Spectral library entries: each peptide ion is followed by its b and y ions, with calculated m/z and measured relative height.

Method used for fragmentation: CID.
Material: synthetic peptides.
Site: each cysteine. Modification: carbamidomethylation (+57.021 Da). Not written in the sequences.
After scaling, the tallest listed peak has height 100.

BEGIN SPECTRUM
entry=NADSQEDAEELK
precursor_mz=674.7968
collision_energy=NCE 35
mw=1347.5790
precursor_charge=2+
1. mass=1202.481, height=22 b11
2. mass=1163.506, height=100 y10
3. mass=1089.397, height=16 b10
4. mass=1048.479, height=59 y9
5. mass=961.447, height=38 y8
6. mass=960.354, height=16 b9
7. mass=833.389, height=57 y7
8. mass=831.312, height=10 b8
9. mass=760.274, height=14 b7
10. mass=704.346, height=41 y6
11. mass=645.247, height=29 b6
12. mass=617.775, height=22 y11++
13. mass=589.319, height=41 y5
14. mass=582.257, height=41 y10++
15. mass=524.743, height=5 y9++
16. mass=518.282, height=29 y4
17. mass=516.205, height=16 b5
18. mass=481.227, height=7 y8++
19. mass=417.198, height=7 y7++
20. mass=389.239, height=21 y3
21. mass=388.146, height=14 b4
22. mass=352.677, height=3 y6++
23. mass=301.114, height=19 b3
24. mass=260.197, height=14 y2
END SPECTRUM

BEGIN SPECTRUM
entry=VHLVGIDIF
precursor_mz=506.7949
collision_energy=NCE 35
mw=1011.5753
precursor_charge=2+
1. mass=847.504, height=100 b8
2. mass=776.455, height=1 y7
3. mass=734.420, height=44 b7
4. mass=663.371, height=2 y6
5. mass=619.393, height=68 b6
6. mass=564.303, height=4 y5
7. mass=449.287, height=8 b4
8. mass=424.255, height=58 b8++
9. mass=394.197, height=30 y3
10. mass=367.713, height=4 b7++
11. mass=350.219, height=3 b3
12. mass=279.170, height=8 y2
13. mass=237.135, height=1 b2
14. mass=166.086, height=33 y1
END SPECTRUM

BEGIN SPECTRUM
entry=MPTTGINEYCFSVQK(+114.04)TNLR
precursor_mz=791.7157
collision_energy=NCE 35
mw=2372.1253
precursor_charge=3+
1. mass=1628.708, height=2 b14
2. mass=1529.753, height=2 y11
3. mass=1500.650, height=5 b13
4. mass=1401.581, height=6 b12
5. mass=1366.690, height=10 y10
6. mass=1314.549, height=9 b11
7. mass=1206.659, height=16 y9
8. mass=1167.481, height=16 b10
9. mass=1121.550, height=30 y18++
10. mass=1100.014, height=6 b18++
11. mass=1073.023, height=39 y17++
12. mass=1059.591, height=37 y8
13. mass=1043.472, height=9 b17++
14. mass=1022.499, height=59 y16++
15. mass=1007.450, height=20 b9
16. mass=986.451, height=5 b16++
17. mass=972.559, height=63 y7
18. mass=971.976, height=38 y15++
19. mass=943.465, height=18 y14++
20. mass=935.927, height=5 b15++
21. mass=886.923, height=48 y13++
22. mass=873.490, height=100 y6
23. mass=844.387, height=22 b8
24. mass=829.901, height=10 y12++
25. mass=765.380, height=67 y11++
26. mass=745.432, height=59 y5
27. mass=715.344, height=30 b7
28. mass=683.848, height=27 y10++
29. mass=603.833, height=11 y9++
30. mass=601.301, height=15 b6
31. mass=530.299, height=16 y8++
32. mass=503.294, height=66 y4
33. mass=488.217, height=6 b5
34. mass=486.783, height=12 y7++
35. mass=437.249, height=9 y6++
36. mass=431.196, height=5 b4
37. mass=402.246, height=18 y3
38. mass=373.219, height=5 y5++
39. mass=330.148, height=10 b3
40. mass=288.203, height=7 y2
41. mass=229.101, height=1 b2
END SPECTRUM

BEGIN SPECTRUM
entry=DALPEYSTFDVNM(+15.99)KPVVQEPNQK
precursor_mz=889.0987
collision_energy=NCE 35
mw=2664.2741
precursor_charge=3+
1. mass=1183.570, height=100 y20++
2. mass=1135.044, height=3 y19++
3. mass=1070.523, height=6 y18++
4. mass=1038.558, height=3 y9
5. mass=988.991, height=8 y17++
6. mass=945.475, height=3 y16++
7. mass=821.417, height=3 y14++
8. mass=763.903, height=3 y13++
9. mass=714.369, height=3 y12++
10. mass=300.155, height=3 b3
END SPECTRUM

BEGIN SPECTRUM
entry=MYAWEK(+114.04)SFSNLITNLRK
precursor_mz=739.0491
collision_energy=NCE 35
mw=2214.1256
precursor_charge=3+
1. mass=1058.632, height=1 y9
2. mass=1042.550, height=6 y16++
3. mass=1035.017, height=2 b16++
4. mass=1010.440, height=2 b7
5. mass=971.600, height=1 y8
6. mass=961.018, height=100 y15++
7. mass=925.500, height=25 y14++
8. mass=923.408, height=3 b6
9. mass=857.557, height=2 y7
10. mass=832.460, height=16 y13++
11. mass=767.939, height=19 y12++
12. mass=744.473, height=4 y6
13. mass=681.270, height=2 b5
14. mass=679.795, height=1 b10++
15. mass=646.870, height=9 y11++
16. mass=631.389, height=10 y5
17. mass=622.774, height=1 b9++
18. mass=603.354, height=4 y10++
19. mass=579.258, height=2 b8++
20. mass=552.228, height=2 b4
21. mass=530.341, height=4 y4
22. mass=486.303, height=1 y8++
23. mass=372.740, height=1 y6++
24. mass=366.148, height=8 b3
25. mass=295.111, height=5 b2
END SPECTRUM

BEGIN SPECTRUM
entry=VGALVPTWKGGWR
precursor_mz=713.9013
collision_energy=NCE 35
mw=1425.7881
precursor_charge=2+
1. mass=1252.684, height=1 b12
2. mass=1086.584, height=7 y9
3. mass=987.516, height=100 y8
4. mass=890.463, height=2 y7
5. mass=789.415, height=2 y6
6. mass=664.367, height=3 y12++
7. mass=635.856, height=3 y11++
8. mass=603.336, height=3 y5
9. mass=600.338, height=5 y10++
10. mass=543.796, height=7 y9++
11. mass=494.262, height=10 y8++
12. mass=475.241, height=5 y4
13. mass=440.287, height=8 b5
14. mass=395.211, height=6 y6++
15. mass=341.218, height=15 b4
16. mass=228.134, height=3 b3
END SPECTRUM